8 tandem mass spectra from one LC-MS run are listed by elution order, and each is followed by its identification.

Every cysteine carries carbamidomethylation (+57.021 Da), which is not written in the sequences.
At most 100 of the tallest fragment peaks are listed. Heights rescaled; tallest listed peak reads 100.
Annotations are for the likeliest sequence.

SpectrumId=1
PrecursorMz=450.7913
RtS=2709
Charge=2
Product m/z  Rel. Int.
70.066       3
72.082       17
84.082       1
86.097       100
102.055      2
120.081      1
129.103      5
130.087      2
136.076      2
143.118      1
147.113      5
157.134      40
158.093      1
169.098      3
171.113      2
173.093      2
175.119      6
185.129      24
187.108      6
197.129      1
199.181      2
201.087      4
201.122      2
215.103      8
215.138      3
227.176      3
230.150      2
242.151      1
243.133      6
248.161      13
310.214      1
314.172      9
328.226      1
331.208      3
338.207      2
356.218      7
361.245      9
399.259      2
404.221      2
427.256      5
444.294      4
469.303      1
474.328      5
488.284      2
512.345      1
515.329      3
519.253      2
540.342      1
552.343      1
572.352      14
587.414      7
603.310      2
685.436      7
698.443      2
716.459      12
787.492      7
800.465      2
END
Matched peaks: {"84.082": "imm K-NH3", "86.097": "imm L/I", "102.055": "imm E", "129.103": "y1-H2O", "130.087": "y1-NH3", "147.113": "y1", "157.134": "a2", "173.093": "internal-AE-CO", "185.129": "b2", "197.129": "internal-LT-H2O", "199.181": "internal-LL-CO", "201.087": "internal-AE", "215.138": "internal-LT", "227.176": "internal-LL", "230.150": "y2-H2O", "243.133": "internal-EL", "248.161": "y2", "310.214": "internal-LLT-H2O", "314.172": "b3", "328.226": "internal-LLT", "338.207": "internal-ELL-H2O", "356.218": "internal-ELL", "361.245": "y3", "399.259": "a4", "427.256": "b4", "469.303": "internal-ELLL", "474.328": "y4", "512.345": "a5", "540.342": "b5", "587.414": "y5", "698.443": "y6-H2O", "716.459": "y6", "787.492": "y7"}
Best match: LAELLLTK, probability 0.99
Theoretical neutral mass: 899.5692 Da | Source protein: Iron-dependent repressor (dtxR, Q0RS91)
Likely also present: VDLGALGVR, charge 2, m/z 450.27; its peaks: y1 175.119, b2 215.103, y3 331.208, y4 444.294, y5 515.329, y6 572.352, y7 685.436, y8 800.465

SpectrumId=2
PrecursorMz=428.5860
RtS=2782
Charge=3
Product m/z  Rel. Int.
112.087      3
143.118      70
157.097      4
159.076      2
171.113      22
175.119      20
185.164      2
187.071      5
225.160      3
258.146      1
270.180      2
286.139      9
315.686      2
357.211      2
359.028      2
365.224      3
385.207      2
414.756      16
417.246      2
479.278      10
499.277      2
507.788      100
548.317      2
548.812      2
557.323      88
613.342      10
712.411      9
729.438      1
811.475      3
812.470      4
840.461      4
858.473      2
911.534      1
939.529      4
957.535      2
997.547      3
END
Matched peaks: {"112.087": "imm R-NH3", "143.118": "a2", "157.097": "internal-VG", "159.076": "internal-GE-CO", "171.113": "b2", "175.119": "y1", "187.071": "internal-GE", "270.180": "b3", "286.139": "internal-VGE", "315.686": "y5 2+", "365.224": "y6 2+", "385.207": "internal-VGEV", "414.756": "y7 2+", "417.246": "y3", "479.278": "y8 2+", "499.277": "y9-NH3 2+", "507.788": "y9 2+", "548.317": "y10-H2O 2+", "548.812": "y10-NH3 2+", "557.323": "y10 2+", "613.342": "y5-NH3", "712.411": "y6-NH3", "729.438": "y6", "811.475": "y7-NH3", "939.529": "y8-H2O", "997.547": "y9-NH3"}
Best match: GLVGEVVGRLER, probability 0.99
Theoretical neutral mass: 1282.7357 Da | Source protein: Nucleoside diphosphate kinase (ndk, Q0RPG8)

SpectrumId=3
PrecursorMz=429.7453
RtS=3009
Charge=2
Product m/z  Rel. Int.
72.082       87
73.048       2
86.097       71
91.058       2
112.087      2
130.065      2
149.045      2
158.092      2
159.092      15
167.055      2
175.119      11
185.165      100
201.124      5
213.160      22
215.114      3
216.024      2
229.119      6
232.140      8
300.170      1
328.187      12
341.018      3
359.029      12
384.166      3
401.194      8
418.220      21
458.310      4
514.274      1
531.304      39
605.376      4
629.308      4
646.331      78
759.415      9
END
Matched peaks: {"72.082": "imm V", "86.097": "imm L/I", "112.087": "imm R-NH3", "158.092": "y1-NH3", "159.092": "imm W", "175.119": "y1", "185.165": "a2", "201.124": "internal-LD-CO", "213.160": "b2", "215.114": "y2-NH3", "229.119": "internal-LD", "232.140": "y2", "300.170": "internal-LW", "328.187": "b3", "401.194": "y3-NH3", "418.220": "y3", "514.274": "y4-NH3", "531.304": "y4", "629.308": "y5-NH3", "646.331": "y5", "759.415": "y6"}
Best match: VLDLWGR, probability 0.99
Theoretical neutral mass: 857.4759 Da | Source protein: Pup--protein ligase (pafA, Q0RLT2)

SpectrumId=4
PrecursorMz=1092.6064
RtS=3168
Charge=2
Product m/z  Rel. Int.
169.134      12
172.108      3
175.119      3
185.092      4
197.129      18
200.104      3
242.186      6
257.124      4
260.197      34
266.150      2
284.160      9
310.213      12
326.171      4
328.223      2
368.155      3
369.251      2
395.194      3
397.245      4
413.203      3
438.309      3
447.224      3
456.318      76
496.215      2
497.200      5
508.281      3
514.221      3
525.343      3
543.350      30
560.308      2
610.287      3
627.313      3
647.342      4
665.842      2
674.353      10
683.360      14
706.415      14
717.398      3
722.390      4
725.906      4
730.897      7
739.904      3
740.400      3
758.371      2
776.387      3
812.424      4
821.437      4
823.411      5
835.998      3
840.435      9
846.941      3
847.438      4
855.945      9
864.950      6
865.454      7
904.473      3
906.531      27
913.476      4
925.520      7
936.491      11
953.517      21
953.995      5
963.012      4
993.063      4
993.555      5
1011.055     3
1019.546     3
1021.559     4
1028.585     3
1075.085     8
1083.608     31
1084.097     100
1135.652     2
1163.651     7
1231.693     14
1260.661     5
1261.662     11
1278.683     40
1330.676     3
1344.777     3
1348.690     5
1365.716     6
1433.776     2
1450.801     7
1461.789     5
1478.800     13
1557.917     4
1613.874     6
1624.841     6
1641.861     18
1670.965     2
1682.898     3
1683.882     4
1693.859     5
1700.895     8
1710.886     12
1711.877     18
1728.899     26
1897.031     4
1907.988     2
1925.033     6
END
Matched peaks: {"169.134": "internal-PV-CO", "172.108": "a2", "185.092": "internal-SP", "197.129": "internal-PV", "200.104": "b2", "242.186": "y2-H2O", "257.124": "b3", "260.197": "y2", "266.150": "internal-SPV-H2O", "284.160": "internal-SPV", "310.213": "internal-PVL", "326.171": "internal-PID", "368.155": "b4-NH3", "397.245": "internal-SPVL", "413.203": "internal-PIDS", "438.309": "y4-H2O", "447.224": "internal-YSPV", "456.318": "y4", "496.215": "b5-H2O", "497.200": "b5-NH3", "514.221": "b5", "525.343": "y5-H2O", "543.350": "y5", "610.287": "b6-NH3", "627.313": "b6", "674.353": "b13-H2O 2+", "683.360": "b13 2+", "706.415": "y6", "730.897": "b14-H2O 2+", "739.904": "b14 2+", "740.400": "b14 2+ 13C", "812.424": "b15-H2O 2+", "821.437": "b15 2+", "823.411": "b8-NH3", "835.998": "y15 2+", "840.435": "b8", "855.945": "b16-H2O 2+", "864.950": "b16 2+", "865.454": "b16 2+ 13C", "904.473": "b17-H2O 2+", "906.531": "y8", "913.476": "b17 2+", "925.520": "a9", "936.491": "b9-NH3", "953.517": "b9", "963.012": "b18 2+", "993.063": "y18 2+", "1019.546": "b19 2+", "1021.559": "y9", "1028.585": "y19 2+", "1083.608": "prec-H2O 2+", "1084.097": "prec-NH3 2+", "1163.651": "b11", "1231.693": "y11", "1260.661": "b12-H2O", "1261.662": "b12-NH3", "1278.683": "b12", "1344.777": "y12", "1348.690": "b13-NH3", "1365.716": "b13", "1450.801": "a14", "1461.789": "b14-NH3", "1478.800": "b14", "1557.917": "y14", "1613.874": "a15", "1624.841": "b15-NH3", "1641.861": "b15", "1700.895": "a16", "1710.886": "b16-H2O", "1711.877": "b16-NH3", "1728.899": "b16", "1897.031": "a18", "1907.988": "b18-NH3", "1925.033": "b18"}
Best match: QAGQEIGRIPIDSIYSPVLK, probability 0.99
Theoretical neutral mass: 2183.1950 Da | Source protein: DNA-directed RNA polymerase subunit alpha (rpoA, Q0RRP3)

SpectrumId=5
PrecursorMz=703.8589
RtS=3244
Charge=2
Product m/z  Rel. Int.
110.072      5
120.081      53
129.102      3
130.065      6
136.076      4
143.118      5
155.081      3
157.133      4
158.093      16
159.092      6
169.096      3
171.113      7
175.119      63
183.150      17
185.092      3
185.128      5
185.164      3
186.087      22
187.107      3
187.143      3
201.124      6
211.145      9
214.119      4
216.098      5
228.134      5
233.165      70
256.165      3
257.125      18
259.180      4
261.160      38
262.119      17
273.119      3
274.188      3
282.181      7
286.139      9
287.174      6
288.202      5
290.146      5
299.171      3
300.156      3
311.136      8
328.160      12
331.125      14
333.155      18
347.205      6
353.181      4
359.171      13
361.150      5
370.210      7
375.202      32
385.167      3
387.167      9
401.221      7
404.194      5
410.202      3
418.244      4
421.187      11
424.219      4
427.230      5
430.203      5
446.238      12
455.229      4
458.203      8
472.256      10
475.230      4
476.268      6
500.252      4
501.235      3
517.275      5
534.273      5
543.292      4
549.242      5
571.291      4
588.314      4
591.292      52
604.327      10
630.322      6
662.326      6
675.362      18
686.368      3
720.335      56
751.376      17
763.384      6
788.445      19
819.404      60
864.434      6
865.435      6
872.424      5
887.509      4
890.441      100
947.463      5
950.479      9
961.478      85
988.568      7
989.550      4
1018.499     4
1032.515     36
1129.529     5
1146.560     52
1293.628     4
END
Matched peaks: {"120.081": "imm F", "143.118": "internal-AV-CO", "158.093": "y1-NH3", "171.113": "internal-AV", "175.119": "y1", "186.087": "internal-NA", "214.119": "internal-AAA", "233.165": "a2", "257.125": "internal-NAA", "261.160": "b2", "262.119": "internal-FN", "273.119": "y2-NH3", "286.139": "internal-VEG", "290.146": "y2", "300.156": "internal-AVE", "328.160": "internal-NAAA", "333.155": "internal-FNA", "347.205": "a3", "375.202": "b3", "404.194": "internal-FNAA", "410.202": "y7 2+", "418.244": "a4", "421.187": "y3", "446.238": "b4", "500.252": "b5-NH3", "517.275": "b5", "534.273": "y4", "571.291": "b6-NH3", "588.314": "b6", "591.292": "y5", "720.335": "y6", "819.404": "y7", "872.424": "y8-H2O", "890.441": "y8", "961.478": "y9", "1032.515": "y10", "1129.529": "y11-NH3", "1146.560": "y11", "1293.628": "y12"}
Best match: LFNAAAVEGIMDR, probability 0.99
Theoretical neutral mass: 1405.7024 Da | Source protein: Protein translocase subunit SecA (secA, Q0RR55)

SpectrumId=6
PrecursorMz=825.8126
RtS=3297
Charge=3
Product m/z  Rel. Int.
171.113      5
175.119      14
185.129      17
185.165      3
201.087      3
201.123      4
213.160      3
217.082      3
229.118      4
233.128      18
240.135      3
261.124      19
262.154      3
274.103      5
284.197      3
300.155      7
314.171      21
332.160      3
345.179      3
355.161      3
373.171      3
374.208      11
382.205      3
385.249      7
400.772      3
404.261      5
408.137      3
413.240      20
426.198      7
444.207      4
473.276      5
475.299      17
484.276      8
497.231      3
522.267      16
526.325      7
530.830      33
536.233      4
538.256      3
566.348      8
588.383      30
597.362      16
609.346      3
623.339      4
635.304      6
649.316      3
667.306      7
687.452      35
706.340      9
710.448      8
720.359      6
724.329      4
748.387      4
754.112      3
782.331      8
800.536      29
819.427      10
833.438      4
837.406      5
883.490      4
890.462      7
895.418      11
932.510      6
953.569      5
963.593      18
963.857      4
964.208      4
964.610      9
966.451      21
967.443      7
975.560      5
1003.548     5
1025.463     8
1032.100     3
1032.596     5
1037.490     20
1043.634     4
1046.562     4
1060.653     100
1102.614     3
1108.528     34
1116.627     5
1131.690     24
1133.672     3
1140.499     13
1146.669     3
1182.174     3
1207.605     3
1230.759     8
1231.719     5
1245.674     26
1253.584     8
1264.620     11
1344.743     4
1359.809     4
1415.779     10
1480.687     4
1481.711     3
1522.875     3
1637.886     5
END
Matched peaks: {"175.119": "y1", "185.129": "b2", "185.165": "internal-VI-CO", "201.087": "internal-AE", "201.123": "internal-EV-CO", "213.160": "internal-VI", "229.118": "internal-EV", "233.128": "internal-PY-CO", "261.124": "internal-PY", "284.197": "internal-VIA", "300.155": "internal-AEV", "314.171": "b3", "332.160": "internal-APY", "374.208": "internal-PYL", "400.772": "y7 2+", "404.261": "y3", "413.240": "b4", "473.276": "internal-PYLV", "475.299": "y4", "526.325": "b5", "530.830": "y9 2+", "536.233": "internal-KDYE", "566.348": "y10 2+", "588.383": "y5", "597.362": "b6", "623.339": "b11 2+", "687.452": "y6", "710.448": "b7", "800.536": "y7", "883.490": "y15 2+", "953.569": "b9", "963.593": "y8", "975.560": "y17 2+", "1032.100": "y18 2+", "1032.596": "y18 2+ 13C", "1043.634": "y9-NH3", "1060.653": "y9", "1116.627": "b10", "1131.690": "y10", "1230.759": "y11", "1245.674": "b11", "1344.743": "b12", "1359.809": "y12", "1415.779": "b13", "1522.875": "y13", "1637.886": "y14"}
Best match: IAEVIALKDYEVAPYLVLATKR, probability 0.99
Theoretical neutral mass: 2474.4148 Da | Source protein: DNA gyrase subunit A (gyrA, Q0RUP1)
Likely also present: AVSEGVAAALDEFESR, charge 2, m/z 825.90; its peaks: b2 171.113, y2 262.154, b5 444.207, y5 667.306, y6 782.331, y7 895.418, y8 966.451, y9 1037.490, y10 1108.528, y11 1207.605, y12 1264.620, y14 1480.687

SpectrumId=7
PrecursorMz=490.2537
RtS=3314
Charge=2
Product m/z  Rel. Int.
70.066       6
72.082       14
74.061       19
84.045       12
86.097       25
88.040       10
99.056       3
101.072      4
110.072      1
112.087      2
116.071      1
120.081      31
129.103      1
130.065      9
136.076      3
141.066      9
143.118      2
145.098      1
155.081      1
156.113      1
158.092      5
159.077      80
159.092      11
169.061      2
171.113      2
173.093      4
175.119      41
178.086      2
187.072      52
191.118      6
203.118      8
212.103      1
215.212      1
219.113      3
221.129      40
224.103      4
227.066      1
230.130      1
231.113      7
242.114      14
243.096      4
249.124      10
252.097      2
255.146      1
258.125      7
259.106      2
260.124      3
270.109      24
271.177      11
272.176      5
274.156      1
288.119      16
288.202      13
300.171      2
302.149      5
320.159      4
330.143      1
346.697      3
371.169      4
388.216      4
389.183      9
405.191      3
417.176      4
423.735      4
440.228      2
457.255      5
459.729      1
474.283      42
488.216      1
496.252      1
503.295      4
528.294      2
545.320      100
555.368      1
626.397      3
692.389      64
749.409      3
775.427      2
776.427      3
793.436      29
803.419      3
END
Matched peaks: {"74.061": "imm T", "86.097": "imm L/I", "88.040": "a1", "112.087": "imm R-NH3", "120.081": "imm F", "145.098": "internal-AT-CO", "155.081": "internal-AT-H2O", "158.092": "y1-NH3", "159.077": "a2", "159.092": "imm W", "169.061": "b2-H2O", "173.093": "internal-AT", "175.119": "y1", "187.072": "b2", "191.118": "internal-FA-CO", "219.113": "internal-FA", "221.129": "internal-TF-CO", "230.130": "internal-AW-CO", "231.113": "internal-TF-H2O", "249.124": "internal-TF", "258.125": "internal-AW", "260.124": "a3", "270.109": "b3-H2O", "271.177": "y2-NH3", "272.176": "internal-WL-CO", "288.119": "b3", "288.202": "y2", "300.171": "internal-WL", "302.149": "internal-ATF-H2O", "320.159": "internal-ATF", "346.697": "y5 2+", "388.216": "y6-H2O 2+", "405.191": "internal-FAW", "417.176": "b4-H2O", "423.735": "y7-H2O 2+", "457.255": "y3-NH3", "474.283": "y3", "488.216": "b5-H2O", "528.294": "y4-NH3", "545.320": "y4", "692.389": "y5", "775.427": "y6-H2O", "793.436": "y6"}
Best match: DATFAWLR, probability 0.99
Theoretical neutral mass: 978.4923 Da | Source protein: Cytochrome P450 (FRAAL5275, Q0RF43)

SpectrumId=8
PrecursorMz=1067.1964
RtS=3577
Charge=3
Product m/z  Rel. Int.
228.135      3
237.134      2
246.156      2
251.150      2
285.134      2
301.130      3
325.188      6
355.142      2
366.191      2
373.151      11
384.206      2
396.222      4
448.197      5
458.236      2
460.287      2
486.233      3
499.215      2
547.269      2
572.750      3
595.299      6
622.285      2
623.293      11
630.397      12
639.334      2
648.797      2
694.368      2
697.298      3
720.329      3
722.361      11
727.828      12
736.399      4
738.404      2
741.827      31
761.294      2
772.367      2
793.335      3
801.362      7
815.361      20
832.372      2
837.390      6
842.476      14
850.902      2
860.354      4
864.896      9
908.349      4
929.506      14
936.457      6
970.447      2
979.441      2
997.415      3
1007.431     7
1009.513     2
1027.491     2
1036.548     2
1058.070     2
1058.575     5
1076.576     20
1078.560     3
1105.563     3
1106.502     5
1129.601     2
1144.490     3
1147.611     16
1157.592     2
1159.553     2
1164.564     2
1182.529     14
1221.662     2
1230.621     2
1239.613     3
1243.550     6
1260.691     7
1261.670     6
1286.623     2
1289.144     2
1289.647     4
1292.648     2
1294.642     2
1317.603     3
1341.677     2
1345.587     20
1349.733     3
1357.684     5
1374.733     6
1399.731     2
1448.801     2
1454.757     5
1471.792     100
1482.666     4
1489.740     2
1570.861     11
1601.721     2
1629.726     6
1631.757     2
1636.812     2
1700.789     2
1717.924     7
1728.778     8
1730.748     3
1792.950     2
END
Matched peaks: {"228.135": "internal-NL", "237.134": "internal-HV", "251.150": "internal-LH", "285.134": "internal-HF", "301.130": "internal-YH", "325.188": "internal-PNL", "355.142": "b3-H2O", "373.151": "b3", "384.206": "internal-HFV", "396.222": "internal-PNLA", "448.197": "internal-YHF", "460.287": "y4", "486.233": "b4", "547.269": "internal-YHFV", "595.299": "a5", "623.293": "b5", "630.397": "y6", "694.368": "a6", "722.361": "b6", "736.399": "y14 2+", "741.827": "b12 2+", "815.361": "b13 2+", "837.390": "b7", "842.476": "y8", "864.896": "b14 2+", "929.506": "y9", "936.457": "b8", "970.447": "b16 2+", "1076.576": "y10", "1129.601": "y11-H2O", "1147.611": "y11", "1182.529": "b10", "1239.613": "y22 2+", "1260.691": "y12", "1289.144": "y23 2+", "1289.647": "y23 2+ 13C", "1345.587": "b11", "1357.684": "y24 2+", "1374.733": "y13", "1454.757": "y14-NH3", "1471.792": "y14", "1570.861": "y15", "1601.721": "a13", "1629.726": "b13", "1700.789": "a14", "1717.924": "y16", "1728.778": "b14"}
Best match: ADWLHVDVMDYHFVPNLAFSPDAVTALR, probability 0.99
Theoretical neutral mass: 3198.5597 Da | Source protein: Ribulose-phosphate 3-epimerase (rpe, Q0RF91)

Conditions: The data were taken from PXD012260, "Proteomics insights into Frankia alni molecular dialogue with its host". The origin of the sample is Frankia alni ACN14a. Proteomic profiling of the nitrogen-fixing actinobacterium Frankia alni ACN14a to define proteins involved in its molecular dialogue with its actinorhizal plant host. Experimental condition: strain: ACN14a. The digesting enzyme was trypsin. For these measurements the instrument was Q Exactive.